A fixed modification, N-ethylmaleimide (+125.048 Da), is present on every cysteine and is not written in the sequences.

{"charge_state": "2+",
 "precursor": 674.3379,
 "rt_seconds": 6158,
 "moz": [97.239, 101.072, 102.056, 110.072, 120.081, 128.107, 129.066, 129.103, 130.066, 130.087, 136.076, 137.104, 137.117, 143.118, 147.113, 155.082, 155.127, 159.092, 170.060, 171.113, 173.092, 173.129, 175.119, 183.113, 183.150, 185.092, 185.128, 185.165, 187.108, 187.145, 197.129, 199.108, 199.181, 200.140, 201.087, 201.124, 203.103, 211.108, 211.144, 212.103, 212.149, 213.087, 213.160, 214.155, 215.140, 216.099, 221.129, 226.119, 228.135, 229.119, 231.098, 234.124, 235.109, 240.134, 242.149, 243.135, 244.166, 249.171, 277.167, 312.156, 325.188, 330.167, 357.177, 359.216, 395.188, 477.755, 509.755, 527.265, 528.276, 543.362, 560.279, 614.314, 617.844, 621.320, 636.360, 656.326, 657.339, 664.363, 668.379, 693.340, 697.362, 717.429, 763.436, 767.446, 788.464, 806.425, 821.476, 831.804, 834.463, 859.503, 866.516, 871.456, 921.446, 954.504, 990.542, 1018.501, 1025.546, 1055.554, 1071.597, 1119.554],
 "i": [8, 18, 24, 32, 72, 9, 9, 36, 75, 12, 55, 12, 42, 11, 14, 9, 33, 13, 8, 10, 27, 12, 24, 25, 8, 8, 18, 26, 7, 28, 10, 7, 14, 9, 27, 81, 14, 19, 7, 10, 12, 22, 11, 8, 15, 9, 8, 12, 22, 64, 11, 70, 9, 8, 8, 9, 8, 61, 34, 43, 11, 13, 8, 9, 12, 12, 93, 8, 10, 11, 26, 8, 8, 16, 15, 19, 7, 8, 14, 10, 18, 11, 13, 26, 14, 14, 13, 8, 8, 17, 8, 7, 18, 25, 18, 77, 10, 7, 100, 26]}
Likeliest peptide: EVTPDLDM[Oxidation]YLK[Label:13C(6)15N(2)]
Assignment confidence: very high, 99%
Next best: none
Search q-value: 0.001
Organism: Drosophila melanogaster
Measured neutral mass: 1346.661 Da
Order not fixed by the main ion series: E1-V2, D7-L10
Matched peaks: a1 = 102.06, imm Y = 136.08, y1-18 = 137.12, y1 = 155.13, a2 = 201.12, b2-18 = 211.11, b2 = 229.12, b3-18 = 312.16, b3 = 330.17, y8-64(2+) = 477.76, y8(2+) = 509.76, y9-64(2+) = 528.28, y9(2+) = 560.28, y5 = 693.34, y6 = 806.43, y7 = 921.45, y8-64 = 954.50, y8 = 1018.50, y9-64 = 1055.55, y9 = 1119.55

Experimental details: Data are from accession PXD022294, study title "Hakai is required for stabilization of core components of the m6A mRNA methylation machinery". Organism: Drosophila melanogaster. Recorded for this sample: strain: S2R+; material: cells; silac mix: Hakai knockdown (heavy) vs lacZ control knockdown (light), forward. Protease: trypsin. For these measurements the instrument was Q Exactive Plus and fragmentation was done by HCD.